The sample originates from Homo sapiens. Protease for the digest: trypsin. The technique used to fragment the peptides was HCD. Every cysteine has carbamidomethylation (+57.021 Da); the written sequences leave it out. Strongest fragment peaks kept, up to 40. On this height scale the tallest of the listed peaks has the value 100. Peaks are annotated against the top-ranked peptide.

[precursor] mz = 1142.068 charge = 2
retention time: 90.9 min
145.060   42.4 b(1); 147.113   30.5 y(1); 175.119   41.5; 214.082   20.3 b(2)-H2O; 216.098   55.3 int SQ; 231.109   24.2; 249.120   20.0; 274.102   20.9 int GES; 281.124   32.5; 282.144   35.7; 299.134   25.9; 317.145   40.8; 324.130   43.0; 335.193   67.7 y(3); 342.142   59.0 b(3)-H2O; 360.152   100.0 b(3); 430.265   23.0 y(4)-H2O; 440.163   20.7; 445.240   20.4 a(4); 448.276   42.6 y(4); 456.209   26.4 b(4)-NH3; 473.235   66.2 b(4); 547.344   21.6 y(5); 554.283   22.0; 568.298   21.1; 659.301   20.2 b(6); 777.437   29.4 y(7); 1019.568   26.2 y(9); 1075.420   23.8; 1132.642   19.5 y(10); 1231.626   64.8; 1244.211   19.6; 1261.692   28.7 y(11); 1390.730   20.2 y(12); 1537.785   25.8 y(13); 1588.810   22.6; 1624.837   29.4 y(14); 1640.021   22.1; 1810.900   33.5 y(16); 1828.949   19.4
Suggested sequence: [Carbamyl]-TSQIGESFEEILEETVISTK
Probability: 0.99
Close rivals: none
Modifications: carbamylation on the N-terminus; Molecular formula: C98H159N23O39; Explained intensity: 62%; Cleavages seen: 14 of 19; Source protein: Alpha-internexin (INA, Q16352); Residues: 463-482